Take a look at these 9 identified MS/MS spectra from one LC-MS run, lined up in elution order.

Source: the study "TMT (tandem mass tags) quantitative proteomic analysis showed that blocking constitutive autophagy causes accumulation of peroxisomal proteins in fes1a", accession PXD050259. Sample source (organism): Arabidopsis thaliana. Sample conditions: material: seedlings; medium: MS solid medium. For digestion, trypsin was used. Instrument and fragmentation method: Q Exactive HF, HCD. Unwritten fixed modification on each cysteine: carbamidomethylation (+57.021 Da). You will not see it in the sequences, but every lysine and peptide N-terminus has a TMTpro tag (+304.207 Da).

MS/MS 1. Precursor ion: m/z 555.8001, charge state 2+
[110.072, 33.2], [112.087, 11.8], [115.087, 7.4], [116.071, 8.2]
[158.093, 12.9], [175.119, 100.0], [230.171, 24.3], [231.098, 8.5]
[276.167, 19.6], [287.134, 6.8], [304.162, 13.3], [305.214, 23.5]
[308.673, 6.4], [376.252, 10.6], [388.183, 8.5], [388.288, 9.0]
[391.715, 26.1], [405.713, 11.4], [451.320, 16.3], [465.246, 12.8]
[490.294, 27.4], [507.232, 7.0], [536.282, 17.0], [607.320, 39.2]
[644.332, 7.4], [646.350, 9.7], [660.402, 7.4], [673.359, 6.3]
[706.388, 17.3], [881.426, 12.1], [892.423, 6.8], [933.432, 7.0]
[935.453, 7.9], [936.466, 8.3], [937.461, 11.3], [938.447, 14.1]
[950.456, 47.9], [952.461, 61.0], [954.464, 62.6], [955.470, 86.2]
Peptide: CAAVTER 99%
Peaks accounted for: 175.12 [y1], 304.16 [y2], 646.35 [y6], 465.25 [b1], 536.28 [b2], 607.32 [b3], 706.39 [b4], 158.09 [y1-NH3], 287.13 [y2-NH3], 388.18 [y3-NH3], 112.09 [immonium R-NH3], 305.21 [intact tag]

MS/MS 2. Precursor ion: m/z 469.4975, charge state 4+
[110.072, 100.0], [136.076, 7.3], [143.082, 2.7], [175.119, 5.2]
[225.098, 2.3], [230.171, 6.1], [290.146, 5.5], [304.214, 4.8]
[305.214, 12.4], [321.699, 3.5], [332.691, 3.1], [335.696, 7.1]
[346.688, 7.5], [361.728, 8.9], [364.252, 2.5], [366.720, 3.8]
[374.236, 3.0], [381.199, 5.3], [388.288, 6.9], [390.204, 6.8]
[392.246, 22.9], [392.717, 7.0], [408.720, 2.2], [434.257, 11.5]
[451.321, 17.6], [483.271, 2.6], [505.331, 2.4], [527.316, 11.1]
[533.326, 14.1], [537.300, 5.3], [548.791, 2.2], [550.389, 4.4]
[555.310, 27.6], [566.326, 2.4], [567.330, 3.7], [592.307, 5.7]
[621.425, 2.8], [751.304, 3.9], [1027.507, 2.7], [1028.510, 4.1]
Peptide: SYHSMAGDDRK 99%
Peaks accounted for: 451.32 [y1], 304.21 [y2 2+], 361.73 [y3 2+], 483.27 [y6 2+], 548.79 [y7 2+], 592.31 [y8 2+], 392.25 [b1], 555.31 [b2], 346.69 [b3 2+], 390.20 [b4 2+], 537.30 [b2-H2O], 381.20 [b4-H2O 2+], 364.25 [a1], 527.32 [a2], 225.10 [int(HS)], 110.07 [immonium H], 136.08 [immonium Y], 305.21 [intact tag]

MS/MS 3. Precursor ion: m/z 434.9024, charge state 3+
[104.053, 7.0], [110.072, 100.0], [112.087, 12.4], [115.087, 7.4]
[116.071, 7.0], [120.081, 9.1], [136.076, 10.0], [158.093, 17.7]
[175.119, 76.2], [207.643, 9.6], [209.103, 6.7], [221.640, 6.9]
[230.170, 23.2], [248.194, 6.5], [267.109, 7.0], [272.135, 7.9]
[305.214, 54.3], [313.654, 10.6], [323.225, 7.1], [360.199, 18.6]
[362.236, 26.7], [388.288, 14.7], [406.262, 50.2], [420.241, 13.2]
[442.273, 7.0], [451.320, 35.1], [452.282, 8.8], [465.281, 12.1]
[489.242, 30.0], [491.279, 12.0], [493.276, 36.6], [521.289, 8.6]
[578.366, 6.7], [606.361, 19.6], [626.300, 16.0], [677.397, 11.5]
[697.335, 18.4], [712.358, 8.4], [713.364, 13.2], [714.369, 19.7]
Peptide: GMLAHEANR 99%
Peaks accounted for: 175.12 [y1], 360.20 [y3], 489.24 [y4], 626.30 [y5], 313.65 [y5 2+], 697.34 [y6], 362.24 [b1], 493.28 [b2], 606.36 [b3], 677.40 [b4], 158.09 [y1-NH3], 272.14 [y2-NH3], 465.28 [a2], 578.37 [a3], 209.10 [int(AH)], 267.11 [int(HE)], 104.05 [immonium M], 110.07 [immonium H], 112.09 [immonium R-NH3], 305.21 [intact tag]

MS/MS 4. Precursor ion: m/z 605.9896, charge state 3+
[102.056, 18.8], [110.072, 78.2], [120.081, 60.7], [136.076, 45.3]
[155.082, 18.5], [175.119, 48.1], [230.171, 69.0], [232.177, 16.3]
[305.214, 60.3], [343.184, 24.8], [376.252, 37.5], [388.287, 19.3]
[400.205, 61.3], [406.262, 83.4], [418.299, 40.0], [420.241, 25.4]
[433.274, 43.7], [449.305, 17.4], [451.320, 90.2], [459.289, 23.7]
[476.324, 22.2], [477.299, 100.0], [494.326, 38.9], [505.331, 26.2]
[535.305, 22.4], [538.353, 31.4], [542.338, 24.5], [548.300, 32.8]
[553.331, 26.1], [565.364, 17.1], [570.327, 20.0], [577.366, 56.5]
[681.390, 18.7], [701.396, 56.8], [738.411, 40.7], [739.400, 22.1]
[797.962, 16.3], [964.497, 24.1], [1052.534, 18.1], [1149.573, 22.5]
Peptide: AGHPPGAINVEMYR 90%
Peaks accounted for: 175.12 [y1], 1149.57 [y10], 376.25 [b1], 433.27 [b2], 542.34 [a3], 102.06 [immonium E], 110.07 [immonium H], 136.08 [immonium Y], 305.21 [intact tag]

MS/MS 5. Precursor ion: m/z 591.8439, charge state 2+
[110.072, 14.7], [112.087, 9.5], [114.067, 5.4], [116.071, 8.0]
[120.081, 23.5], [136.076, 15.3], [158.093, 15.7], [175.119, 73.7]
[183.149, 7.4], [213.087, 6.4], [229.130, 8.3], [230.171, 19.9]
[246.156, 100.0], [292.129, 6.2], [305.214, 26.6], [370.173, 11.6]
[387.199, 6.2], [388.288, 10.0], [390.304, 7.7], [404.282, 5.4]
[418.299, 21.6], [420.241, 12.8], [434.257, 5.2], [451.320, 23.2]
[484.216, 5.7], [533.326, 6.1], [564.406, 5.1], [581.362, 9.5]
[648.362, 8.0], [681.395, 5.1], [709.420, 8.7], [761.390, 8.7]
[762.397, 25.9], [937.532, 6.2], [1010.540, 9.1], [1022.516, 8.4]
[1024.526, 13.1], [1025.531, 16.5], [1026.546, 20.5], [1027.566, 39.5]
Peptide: LYQLDAR 95%
Peaks accounted for: 175.12 [y1], 246.16 [y2], 418.30 [b1], 581.36 [b2], 709.42 [b3], 937.53 [b5], 158.09 [y1-NH3], 229.13 [y2-NH3], 390.30 [a1], 292.13 [int(YQ)], 112.09 [immonium R-NH3], 136.08 [immonium Y], 305.21 [intact tag]

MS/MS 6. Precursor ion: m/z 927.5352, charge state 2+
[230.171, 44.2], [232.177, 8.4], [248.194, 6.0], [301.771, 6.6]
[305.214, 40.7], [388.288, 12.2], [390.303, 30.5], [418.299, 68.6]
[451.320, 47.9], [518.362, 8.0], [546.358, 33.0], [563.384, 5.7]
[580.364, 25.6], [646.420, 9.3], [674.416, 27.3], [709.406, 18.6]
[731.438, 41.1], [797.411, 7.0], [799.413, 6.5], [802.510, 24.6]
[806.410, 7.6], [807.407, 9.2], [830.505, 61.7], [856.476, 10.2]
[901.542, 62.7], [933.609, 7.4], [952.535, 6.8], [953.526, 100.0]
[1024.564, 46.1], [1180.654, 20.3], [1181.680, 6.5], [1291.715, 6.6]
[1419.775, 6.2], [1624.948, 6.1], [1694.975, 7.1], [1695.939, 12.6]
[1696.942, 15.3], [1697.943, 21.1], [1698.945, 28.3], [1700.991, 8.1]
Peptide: LQQGVAPFEEK 99%
Peaks accounted for: 451.32 [y1], 580.36 [y2], 709.41 [y3], 856.48 [y4], 953.53 [y5], 1024.56 [y6], 1180.65 [y8], 418.30 [b1], 546.36 [b2], 674.42 [b3], 731.44 [b4], 830.51 [b5], 901.54 [b6], 390.30 [a1], 518.36 [a2], 646.42 [a3], 802.51 [a5], 305.21 [intact tag]

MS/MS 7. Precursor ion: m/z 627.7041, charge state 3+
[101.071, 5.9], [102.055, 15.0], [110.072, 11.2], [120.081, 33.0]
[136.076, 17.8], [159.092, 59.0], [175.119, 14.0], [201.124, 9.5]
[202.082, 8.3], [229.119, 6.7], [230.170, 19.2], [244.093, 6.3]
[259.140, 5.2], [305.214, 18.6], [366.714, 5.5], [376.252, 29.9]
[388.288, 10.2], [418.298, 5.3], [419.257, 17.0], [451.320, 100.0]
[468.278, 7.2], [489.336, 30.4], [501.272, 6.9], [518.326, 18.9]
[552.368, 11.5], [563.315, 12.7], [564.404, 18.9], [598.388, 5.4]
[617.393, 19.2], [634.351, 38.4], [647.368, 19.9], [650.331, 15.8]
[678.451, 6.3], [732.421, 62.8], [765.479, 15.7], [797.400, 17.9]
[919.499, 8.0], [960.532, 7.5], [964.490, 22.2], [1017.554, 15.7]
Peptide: ALQDIDGVSNLK 99%
Peaks accounted for: 451.32 [y1], 564.40 [y2], 678.45 [y3], 765.48 [y4], 376.25 [b1], 489.34 [b2], 617.39 [b3], 732.42 [b4], 960.53 [b6], 1017.55 [b7], 201.12 [int(DI-CO)], 202.08 [int(SN)], 229.12 [int(DI)], 244.09 [int(QD)], 101.07 [immonium Q], 305.21 [intact tag]

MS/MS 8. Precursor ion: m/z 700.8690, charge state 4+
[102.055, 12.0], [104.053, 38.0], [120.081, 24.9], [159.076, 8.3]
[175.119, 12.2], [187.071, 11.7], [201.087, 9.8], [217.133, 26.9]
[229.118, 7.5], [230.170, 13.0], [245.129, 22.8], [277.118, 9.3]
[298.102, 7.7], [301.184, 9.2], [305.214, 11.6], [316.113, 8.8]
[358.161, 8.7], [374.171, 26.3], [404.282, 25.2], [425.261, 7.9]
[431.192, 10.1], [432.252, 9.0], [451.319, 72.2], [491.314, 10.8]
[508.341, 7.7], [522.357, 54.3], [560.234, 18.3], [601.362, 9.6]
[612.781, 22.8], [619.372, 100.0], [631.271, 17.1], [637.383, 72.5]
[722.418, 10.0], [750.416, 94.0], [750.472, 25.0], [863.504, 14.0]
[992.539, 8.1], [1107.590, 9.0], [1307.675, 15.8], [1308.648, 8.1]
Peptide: VSQMIEDAEPFEGEALLDAK 99%
Peaks accounted for: 451.32 [y1], 522.36 [y2], 637.38 [y3], 750.47 [y4], 404.28 [b1], 491.31 [b2], 619.37 [b3], 750.42 [b4], 863.50 [b5], 992.54 [b6], 601.36 [b3-H2O], 722.42 [a4], 159.08 [int(DA-CO)], 187.07 [int(DA)], 201.09 [int(AE)], 217.13 [int(PF-CO)], 229.12 [int(LD)], 245.13 [int(PF)], 277.12 [int(FE)], 298.10 [int(EDA-H2O)], 316.11 [int(EDA)], 358.16 [int(IED)], 374.17 [int(MIE)], 431.19 [int(PFEG)], 560.23 [int(PFEGE)], 631.27 [int(PFEGEA)], 102.06 [immonium E], 104.05 [immonium M], 120.08 [immonium F], 305.21 [intact tag]

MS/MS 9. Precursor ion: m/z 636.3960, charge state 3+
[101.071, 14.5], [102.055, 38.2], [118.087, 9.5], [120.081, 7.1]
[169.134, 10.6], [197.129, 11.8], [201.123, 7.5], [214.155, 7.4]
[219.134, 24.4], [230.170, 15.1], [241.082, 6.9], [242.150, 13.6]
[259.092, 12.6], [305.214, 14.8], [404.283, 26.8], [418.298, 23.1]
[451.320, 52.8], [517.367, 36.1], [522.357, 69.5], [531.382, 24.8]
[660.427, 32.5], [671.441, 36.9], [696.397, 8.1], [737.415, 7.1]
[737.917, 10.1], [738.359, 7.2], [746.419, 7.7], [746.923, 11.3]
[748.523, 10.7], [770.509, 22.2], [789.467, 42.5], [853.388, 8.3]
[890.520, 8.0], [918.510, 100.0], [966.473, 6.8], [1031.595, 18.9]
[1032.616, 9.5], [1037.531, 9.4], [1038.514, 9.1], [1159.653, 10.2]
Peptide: LLEEEIQILAK 99%
Peaks accounted for: 451.32 [y1], 522.36 [y2], 748.52 [y4], 418.30 [b1], 531.38 [b2], 660.43 [b3], 789.47 [b4], 918.51 [b5], 1031.60 [b6], 1159.65 [b7], 890.52 [a5], 214.16 [int(IQ-CO)], 241.08 [int(EE-H2O)], 242.15 [int(IQ)], 259.09 [int(EE)], 101.07 [immonium Q], 102.06 [immonium E], 305.21 [intact tag]